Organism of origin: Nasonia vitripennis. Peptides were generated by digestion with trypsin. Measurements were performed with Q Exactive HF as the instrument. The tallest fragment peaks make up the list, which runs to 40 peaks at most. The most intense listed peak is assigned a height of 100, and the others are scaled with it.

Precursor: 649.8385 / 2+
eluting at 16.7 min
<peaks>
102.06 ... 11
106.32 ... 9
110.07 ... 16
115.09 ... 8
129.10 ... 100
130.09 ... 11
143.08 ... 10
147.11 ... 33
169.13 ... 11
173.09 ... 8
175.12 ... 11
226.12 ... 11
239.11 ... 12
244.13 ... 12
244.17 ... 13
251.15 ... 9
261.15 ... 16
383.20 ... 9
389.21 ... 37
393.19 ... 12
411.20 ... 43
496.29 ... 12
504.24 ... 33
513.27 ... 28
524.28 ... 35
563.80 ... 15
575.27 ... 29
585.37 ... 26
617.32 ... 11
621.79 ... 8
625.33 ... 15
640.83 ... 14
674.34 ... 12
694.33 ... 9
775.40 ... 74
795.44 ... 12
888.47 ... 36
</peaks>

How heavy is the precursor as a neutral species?
Mass (neutral) 1297.662 Da, computed as (m/z − 1.00728) × 2.

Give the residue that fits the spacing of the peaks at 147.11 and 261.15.
A gap of 114.04 fits asparagine (N), residue mass 114.04.

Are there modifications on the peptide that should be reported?
Yes, it is modified: deamidation on N9.

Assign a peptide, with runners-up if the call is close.
TATHITVAN(deam)GANK
Est. probability: 0.99

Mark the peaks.
imm H = 110.07; y1-H2O = 129.10; y1-NH3 = 130.09; y1 = 147.11; b2 = 173.09; int(TH) = 239.11; y2-NH3 = 244.13; int(HI) = 251.15; y2 = 261.15; a4 = 383.20; y4 = 389.21; b4-H2O = 393.19; b4 = 411.20; a5 = 496.29; y5 = 504.24; y10(2+) = 513.27; b5 = 524.28; y11(2+) = 563.80; y6 = 575.27; b6 = 625.33; prec-H2O(2+) = 640.83; y7 = 674.34; y8 = 775.40; b8 = 795.44; y9 = 888.47

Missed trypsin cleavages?
No missed cleavages.

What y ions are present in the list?
y1, y2, y4, y5, y6, y7, y8, y9, y10 and y11.

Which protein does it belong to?
Glucosidase II subunit alpha (A0A7M6URH4), residues 122 to 134.

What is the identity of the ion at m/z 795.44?
mz=795.44; ion=b8; description=the first 8 residues (TATHITVA), charge 1+